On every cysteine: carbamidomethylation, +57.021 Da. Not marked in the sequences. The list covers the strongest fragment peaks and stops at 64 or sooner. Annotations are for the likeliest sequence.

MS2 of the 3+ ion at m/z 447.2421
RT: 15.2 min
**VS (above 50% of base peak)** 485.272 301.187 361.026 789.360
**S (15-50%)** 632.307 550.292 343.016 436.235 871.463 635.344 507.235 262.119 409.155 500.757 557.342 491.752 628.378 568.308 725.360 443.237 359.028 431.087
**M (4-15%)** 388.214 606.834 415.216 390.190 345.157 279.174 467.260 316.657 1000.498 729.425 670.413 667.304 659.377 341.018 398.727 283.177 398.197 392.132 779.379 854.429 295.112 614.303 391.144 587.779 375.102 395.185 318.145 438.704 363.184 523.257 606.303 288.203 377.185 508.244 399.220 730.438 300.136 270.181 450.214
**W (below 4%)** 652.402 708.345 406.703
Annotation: y5 (507.235), y5-64 (443.237), b6 (670.413), y11^2 (606.303), y4 (450.214), b6-18 (652.402)
Suggested sequence: KIIVDTYGGM[+15.9949]AR
How sure: 0.90
Modifications: oxidation on M10
Chemical formula: C58H98N16O18S
Precursor mass error: +5.9 ppm
Bond coverage: 4 of 11
Another precursor seems to contribute: NFM[+15.9949]PSPGK/2 at m/z 447.21, with b2 (262.119), y3 (301.187), b3 (409.155), y5 (485.272), y6 (632.307), y7 (779.379)

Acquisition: Cleavage enzyme: trypsin. Setup: Orbitrap Exploris 480, HCD.